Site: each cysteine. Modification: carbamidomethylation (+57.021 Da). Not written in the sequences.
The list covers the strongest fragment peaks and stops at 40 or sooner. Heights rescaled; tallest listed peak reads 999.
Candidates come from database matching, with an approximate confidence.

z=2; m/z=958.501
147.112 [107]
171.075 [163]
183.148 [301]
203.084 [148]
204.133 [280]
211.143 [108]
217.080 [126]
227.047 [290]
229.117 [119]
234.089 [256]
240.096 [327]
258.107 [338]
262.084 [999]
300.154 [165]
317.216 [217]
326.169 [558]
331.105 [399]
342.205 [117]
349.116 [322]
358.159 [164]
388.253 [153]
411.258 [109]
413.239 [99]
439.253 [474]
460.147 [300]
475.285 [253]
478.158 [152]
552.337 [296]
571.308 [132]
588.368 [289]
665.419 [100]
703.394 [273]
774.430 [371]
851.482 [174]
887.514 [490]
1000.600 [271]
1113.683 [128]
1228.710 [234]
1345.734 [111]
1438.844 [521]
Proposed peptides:
- TCSEPIDLILADLSALGK (confident)
Modifications: only the fixed ones; Elemental formula: C83H142N20O29S; Share of listed intensity explained: 80%; Backbone bonds with an ion: 15 of 17; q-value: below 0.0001; Protein match: Response regulatory domain-containing protein (NITMOv2_3912, A0A0K2GH57); Location: 65-82; Observed mass: 1914.987 Da
Fragment annotation: {"y1": 147.11, "internal-PI-CO": 183.15, "y2": 204.13, "internal-PI": 211.14, "internal-SE": 217.08, "internal-ID": 229.12, "a2": 234.09, "b2": 262.08, "internal-LAD": 300.15, "y3": 317.22, "internal-PID": 326.17, "b3-H2O": 331.11, "b3": 349.12, "y4": 388.25, "internal-ILAD": 413.24, "internal-PIDL": 439.25, "b4-H2O": 460.15, "y5": 475.29, "b4": 478.16, "internal-PIDLI": 552.34, "y6": 588.37, "internal-PIDLIL": 665.42, "y7": 703.39, "y8": 774.43, "y9": 887.51, "y10": 1000.60, "y11": 1113.68, "y12": 1228.71, "y14": 1438.84}

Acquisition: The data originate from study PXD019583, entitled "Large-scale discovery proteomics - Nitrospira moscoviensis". The analysed material came from Nitrospira moscoviensis. The sample: run type: fraction series; strain: M-1; genome: NZ_CP011801.1; material: cells; medium: NOB mineral salts medium with nitrite; setting: membrane bioreactor, steady state; extract: soluble protein fraction, high pH reversed-phase fractionated; fraction: high pH fraction 6. Proteins were cut into peptides with trypsin. Instrument = Q Exactive.